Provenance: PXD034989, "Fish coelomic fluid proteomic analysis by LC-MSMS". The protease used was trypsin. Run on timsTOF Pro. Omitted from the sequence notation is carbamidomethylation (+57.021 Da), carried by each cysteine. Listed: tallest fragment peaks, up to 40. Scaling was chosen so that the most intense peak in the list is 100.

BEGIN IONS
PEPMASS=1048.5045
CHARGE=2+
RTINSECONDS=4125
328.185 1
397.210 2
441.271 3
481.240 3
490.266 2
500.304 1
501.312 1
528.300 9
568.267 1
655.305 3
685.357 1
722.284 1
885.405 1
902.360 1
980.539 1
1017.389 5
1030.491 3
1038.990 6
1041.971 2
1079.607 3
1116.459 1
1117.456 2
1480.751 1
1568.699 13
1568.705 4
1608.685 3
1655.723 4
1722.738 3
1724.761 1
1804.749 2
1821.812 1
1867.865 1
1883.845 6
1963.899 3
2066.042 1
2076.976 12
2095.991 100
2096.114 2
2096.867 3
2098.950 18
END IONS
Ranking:
* LVDLSPQNLVDCSSSYGNK | 99%
Mods: only the fixed ones
Elemental formula: C88H142N24O33S
Calculated monoisotopic mass: 2094.9892 Da
Matched intensity: 67%
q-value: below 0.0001
Observed mass: 2094.994 Da
Matched peaks: 2095.991 is precursor, 1568.699 is y14, 528.300 is b5, 1883.845 is y17, 1017.389 is y9, 1655.723 is y15, 481.240 is y4, 441.271 is b4, 1079.607 is b10, 655.305 is y6, 328.185 is b3, 980.539 is b9, 1116.459 is y10, 500.304 is a5, 902.360 is y8, 568.267 is y5